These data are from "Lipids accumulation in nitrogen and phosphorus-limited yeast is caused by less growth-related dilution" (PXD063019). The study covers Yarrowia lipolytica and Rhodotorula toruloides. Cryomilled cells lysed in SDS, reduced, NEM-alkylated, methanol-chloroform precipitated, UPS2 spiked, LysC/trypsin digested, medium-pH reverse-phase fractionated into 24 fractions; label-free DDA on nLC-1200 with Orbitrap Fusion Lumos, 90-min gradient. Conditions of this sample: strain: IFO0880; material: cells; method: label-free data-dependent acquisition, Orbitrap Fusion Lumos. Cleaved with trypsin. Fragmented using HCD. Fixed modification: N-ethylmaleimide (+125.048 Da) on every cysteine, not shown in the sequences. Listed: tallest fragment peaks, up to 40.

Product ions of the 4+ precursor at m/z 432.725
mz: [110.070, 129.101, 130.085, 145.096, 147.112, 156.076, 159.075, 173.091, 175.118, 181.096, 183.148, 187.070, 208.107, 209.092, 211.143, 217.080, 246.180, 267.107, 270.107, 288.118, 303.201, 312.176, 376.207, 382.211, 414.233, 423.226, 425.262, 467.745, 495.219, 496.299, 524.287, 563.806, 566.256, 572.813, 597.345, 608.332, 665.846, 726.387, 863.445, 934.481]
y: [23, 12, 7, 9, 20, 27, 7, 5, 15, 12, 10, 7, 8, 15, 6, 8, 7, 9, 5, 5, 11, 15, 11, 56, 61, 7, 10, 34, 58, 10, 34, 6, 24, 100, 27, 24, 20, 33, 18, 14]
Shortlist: {"QPATDAPLAHETAIHR": 0.99}
Formula: C74H118N24O24 | Explained intensity: 78% | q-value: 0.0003 | Order not fixed by the main ion series: Q1-T4
Annotation:
572.813	y10^2+
495.219	b5-H2O
382.211	y10^3+
467.745	y8^2+
524.287	y9^2+
726.387	y6
597.345	y5
566.256	b6-H2O
608.332	y11^2+
110.070	imm H
665.846	y12^2+
863.445	y7
312.176	y2
175.118	y1
209.092	b2-NH3
934.481	y8
496.299	y4
183.148	internal-PL-CO
425.262	y3
145.096	internal-AT-CO
267.107	internal-HE
208.107	b2-H2O
217.080	internal-TD
187.070	internal-DA
159.075	internal-DA-CO
211.143	internal-PL
563.806	y10-H2O^2+
173.091	internal-AT
270.107	internal-ATD-H2O
288.118	internal-ATD